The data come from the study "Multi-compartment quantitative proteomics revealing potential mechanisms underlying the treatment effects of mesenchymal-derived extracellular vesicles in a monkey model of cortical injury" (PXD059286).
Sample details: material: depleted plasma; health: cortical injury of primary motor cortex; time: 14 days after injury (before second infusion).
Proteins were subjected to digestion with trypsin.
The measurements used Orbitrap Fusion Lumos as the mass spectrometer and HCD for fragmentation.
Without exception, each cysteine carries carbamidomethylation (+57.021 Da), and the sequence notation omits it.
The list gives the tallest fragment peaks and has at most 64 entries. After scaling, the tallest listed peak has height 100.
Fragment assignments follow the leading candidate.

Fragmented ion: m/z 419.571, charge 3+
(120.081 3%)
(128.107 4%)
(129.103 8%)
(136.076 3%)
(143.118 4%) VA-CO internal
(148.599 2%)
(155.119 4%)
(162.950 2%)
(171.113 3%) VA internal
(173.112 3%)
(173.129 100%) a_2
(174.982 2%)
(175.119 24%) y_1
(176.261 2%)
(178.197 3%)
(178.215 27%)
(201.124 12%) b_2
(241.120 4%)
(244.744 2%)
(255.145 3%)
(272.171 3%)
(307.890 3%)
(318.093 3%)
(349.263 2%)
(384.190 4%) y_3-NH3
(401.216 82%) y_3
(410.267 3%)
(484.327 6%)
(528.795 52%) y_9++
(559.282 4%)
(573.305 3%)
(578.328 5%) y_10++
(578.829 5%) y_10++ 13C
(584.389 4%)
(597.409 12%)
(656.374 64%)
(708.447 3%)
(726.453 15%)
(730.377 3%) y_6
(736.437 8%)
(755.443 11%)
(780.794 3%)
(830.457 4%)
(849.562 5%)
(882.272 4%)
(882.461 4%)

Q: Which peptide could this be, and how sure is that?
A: {"TVAVRTLDPER": "99%"}

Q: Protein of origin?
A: Complement C3 (C3, H9EXI6), residues 941 to 951; it is shared, with other genes numbering 1.